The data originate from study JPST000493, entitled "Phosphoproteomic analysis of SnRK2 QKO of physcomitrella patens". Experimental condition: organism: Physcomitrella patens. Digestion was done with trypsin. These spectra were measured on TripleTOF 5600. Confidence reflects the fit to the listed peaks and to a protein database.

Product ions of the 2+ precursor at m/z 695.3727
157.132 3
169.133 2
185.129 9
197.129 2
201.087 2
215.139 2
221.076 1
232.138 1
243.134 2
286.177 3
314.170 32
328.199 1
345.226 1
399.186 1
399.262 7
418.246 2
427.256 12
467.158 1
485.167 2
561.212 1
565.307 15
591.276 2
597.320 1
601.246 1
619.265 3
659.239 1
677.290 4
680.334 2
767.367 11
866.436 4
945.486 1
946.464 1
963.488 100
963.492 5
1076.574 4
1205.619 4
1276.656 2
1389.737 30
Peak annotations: 232.138 = y2, 345.226 = y3, 565.307 = y5, 680.334 = y6, 767.367 = y7, 866.436 = y8, 963.488 = y9, 1076.574 = y10, 1205.619 = y11, 1276.656 = y12, 185.129 = b2, 314.170 = b3, 427.256 = b4, 328.199 = y3-NH3, 945.486 = y9-H2O, 946.464 = y9-NH3, 157.132 = a2, 286.177 = a3, 399.262 = a4, 1389.737 = parent, 169.133 = internal PV-CO, 197.129 = internal PV, 201.087 = internal AQ[Deamidated], 215.139 = internal Q[Deamidated]I-CO, 243.134 = internal Q[Deamidated]I, 399.186 = internal PVSD
Proposed peptide: IAQ[Deamidated]IPVSDGYLGR
Probability correct: 99%
Alternatives: nothing close
PTMs: deamidation on Q3
Formula: C62H100N16O20
Theoretical neutral mass: 1388.7300 Da
Mass error: +0.6 ppm
Share of listed intensity explained: 91%
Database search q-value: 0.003